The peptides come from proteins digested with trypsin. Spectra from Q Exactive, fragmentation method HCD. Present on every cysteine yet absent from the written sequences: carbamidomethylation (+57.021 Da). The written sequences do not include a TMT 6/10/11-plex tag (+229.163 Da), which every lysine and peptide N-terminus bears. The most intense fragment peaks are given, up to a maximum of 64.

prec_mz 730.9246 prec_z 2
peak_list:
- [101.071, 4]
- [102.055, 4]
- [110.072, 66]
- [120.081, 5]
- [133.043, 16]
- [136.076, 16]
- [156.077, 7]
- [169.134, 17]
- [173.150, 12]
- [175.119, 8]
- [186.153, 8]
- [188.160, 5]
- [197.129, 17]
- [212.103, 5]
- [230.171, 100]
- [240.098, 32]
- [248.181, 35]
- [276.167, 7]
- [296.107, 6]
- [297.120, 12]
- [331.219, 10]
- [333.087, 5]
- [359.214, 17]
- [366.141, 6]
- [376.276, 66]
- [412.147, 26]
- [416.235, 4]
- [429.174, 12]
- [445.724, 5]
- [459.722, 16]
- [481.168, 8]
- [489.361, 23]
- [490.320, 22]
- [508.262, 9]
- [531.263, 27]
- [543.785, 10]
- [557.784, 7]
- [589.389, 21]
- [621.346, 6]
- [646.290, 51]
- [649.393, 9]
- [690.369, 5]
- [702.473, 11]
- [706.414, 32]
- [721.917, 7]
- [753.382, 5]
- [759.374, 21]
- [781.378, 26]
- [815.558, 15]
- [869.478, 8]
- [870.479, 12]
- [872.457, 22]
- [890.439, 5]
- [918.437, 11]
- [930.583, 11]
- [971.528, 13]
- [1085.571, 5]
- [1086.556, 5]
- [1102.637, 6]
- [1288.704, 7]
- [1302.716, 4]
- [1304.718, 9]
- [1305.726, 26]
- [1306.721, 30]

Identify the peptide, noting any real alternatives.
1) EGDDIIVNK - 99%

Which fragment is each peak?
376.28: y1 | 490.32: y2 | 589.39: y3 | 702.47: y4 | 815.56: y5 | 930.58: y6 | 1102.64: y8 | 359.21: b1 | 416.24: b2 | 531.26: b3 | 646.29: b4 | 759.37: b5 | 872.46: b6 | 971.53: b7 | 1085.57: b8 | 331.22: a1 | 721.92: parent-H2O 2+ | 102.06: imm(E) | 230.17: intact tag

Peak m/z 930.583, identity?
That peak, m/z 930.583, is y6: the last 6 residues (DIIVNK), charge 1+.

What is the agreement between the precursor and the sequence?
Calculation gives m/z 730.9217, hence an error of +4.0 ppm.

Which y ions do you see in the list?
y1, y2, y3, y4, y5, y6 and y8.

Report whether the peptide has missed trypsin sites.
None.